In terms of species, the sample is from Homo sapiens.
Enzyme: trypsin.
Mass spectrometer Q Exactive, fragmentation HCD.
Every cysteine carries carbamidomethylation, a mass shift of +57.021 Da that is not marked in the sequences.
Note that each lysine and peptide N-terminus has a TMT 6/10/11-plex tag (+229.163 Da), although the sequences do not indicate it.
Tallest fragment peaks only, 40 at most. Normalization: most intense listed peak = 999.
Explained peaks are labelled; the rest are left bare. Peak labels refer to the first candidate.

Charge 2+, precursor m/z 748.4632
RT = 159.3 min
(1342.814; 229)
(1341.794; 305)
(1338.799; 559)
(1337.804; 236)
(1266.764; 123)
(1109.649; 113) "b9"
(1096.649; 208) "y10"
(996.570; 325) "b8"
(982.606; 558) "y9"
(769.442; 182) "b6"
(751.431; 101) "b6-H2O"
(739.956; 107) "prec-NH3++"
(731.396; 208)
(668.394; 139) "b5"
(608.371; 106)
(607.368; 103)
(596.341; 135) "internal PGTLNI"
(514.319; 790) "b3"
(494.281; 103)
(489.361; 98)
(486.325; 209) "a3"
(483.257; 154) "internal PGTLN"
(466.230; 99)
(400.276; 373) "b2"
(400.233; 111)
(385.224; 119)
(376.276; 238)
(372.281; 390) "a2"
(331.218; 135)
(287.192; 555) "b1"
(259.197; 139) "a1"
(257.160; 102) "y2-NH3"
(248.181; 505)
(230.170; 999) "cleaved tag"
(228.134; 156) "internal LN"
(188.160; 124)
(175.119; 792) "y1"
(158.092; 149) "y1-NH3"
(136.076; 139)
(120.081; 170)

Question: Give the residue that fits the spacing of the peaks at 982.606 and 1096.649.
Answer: The spacing of 114.043 matches asparagine (N), whose residue mass is 114.043.

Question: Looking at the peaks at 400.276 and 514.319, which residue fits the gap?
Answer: Difference 114.043, in line with asparagine (N) (residue mass 114.043).

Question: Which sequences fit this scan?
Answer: GLNPGTLNILVR
Certainty: 99%
Runners-up: none found

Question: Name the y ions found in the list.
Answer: y1, y9 and y10.

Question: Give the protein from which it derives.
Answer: Receptor-type tyrosine-protein phosphatase kappa (PTPRK, Q15262), residues 117 to 128.

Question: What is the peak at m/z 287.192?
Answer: The identity of the m/z 287.192 peak is b1: the first residue (G), charge 1+.

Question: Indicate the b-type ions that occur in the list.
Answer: b1, b2, b3, b5, b6, b8 and b9.